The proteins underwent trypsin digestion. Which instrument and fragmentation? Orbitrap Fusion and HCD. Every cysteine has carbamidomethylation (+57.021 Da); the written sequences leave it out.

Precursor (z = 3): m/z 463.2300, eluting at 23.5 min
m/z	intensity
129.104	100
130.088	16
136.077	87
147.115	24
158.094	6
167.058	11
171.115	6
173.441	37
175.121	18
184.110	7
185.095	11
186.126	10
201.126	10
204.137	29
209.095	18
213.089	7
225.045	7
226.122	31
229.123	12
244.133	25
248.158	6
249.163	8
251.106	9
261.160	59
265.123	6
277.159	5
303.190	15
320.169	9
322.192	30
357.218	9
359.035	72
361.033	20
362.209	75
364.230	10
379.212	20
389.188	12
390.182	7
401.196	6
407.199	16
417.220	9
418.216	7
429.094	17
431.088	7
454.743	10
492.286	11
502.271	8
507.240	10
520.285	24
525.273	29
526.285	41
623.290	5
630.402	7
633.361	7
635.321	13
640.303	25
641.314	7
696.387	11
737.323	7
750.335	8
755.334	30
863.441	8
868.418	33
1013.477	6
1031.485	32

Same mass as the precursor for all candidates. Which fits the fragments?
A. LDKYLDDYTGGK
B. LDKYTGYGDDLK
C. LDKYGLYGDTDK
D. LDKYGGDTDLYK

A, sequence LDKYLDDYTGGK. Matched fragment ions of the b and y series: 11 for A, 7 for B, 5 for C and 6 for D.

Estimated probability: 99%
Fragment ions: 147.115: y_1, 204.137: y_2, 261.160: y_3, 362.209: y_4, 525.273: y_5, 640.303: y_6, 755.334: y_7, 868.418: y_8, 1031.485: y_9, 229.123: b_2, 357.218: b_3, 520.285: b_4, 129.104: y_1-18, 130.088: y_1-17, 186.126: y_2-18, 244.133: y_3-17, 737.323: y_7-18, 1013.477: y_9-18, 507.240: y_9-18^2, 502.271: b_4-18, 201.126: a_2, 492.286: a_4, 249.163: int(YL-28), 265.123: int(YT), 277.159: int(YL), 407.199: int(DKY), 136.077: imm Y